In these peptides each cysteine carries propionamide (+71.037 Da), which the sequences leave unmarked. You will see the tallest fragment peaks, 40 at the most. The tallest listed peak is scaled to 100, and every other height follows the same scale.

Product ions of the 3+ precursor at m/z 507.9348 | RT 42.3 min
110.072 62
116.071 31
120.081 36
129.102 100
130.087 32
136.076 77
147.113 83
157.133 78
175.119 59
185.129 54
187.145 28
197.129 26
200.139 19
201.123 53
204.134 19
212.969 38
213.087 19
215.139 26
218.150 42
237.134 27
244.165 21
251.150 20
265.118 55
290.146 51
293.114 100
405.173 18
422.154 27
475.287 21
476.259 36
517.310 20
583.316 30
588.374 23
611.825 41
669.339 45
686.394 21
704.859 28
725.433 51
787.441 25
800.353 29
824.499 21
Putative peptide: IADGPDEVHLSAVAK 99%
Error: -0.6 ppm | Backbone bonds with an ion: 10 of 14 | Species: Bos taurus | Measured neutral mass: 1520.783 Da | Order not fixed by the main ion series: P5-E7, S11-V13
Annotated peaks: [(147.11, "y1"), (218.15, "y2"), (475.29, "y5"), (588.37, "y6"), (725.43, "y7"), (824.50, "y8"), (583.32, "y11++"), (611.83, "y12++"), (669.34, "y13++"), (704.86, "y14++"), (185.13, "b2"), (129.10, "y1-H2O"), (130.09, "y1-NH3"), (200.14, "y2-H2O"), (201.12, "y2-NH3"), (157.13, "a2"), (213.09, "int(PD)"), (237.13, "int(VH)"), (251.15, "int(HL)"), (110.07, "immonium H")]

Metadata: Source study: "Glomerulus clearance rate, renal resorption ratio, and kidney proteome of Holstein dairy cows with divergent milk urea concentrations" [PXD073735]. Organism(s): Bos taurus. enzyme=trypsin. Instrument for these spectra: Q Exactive HF.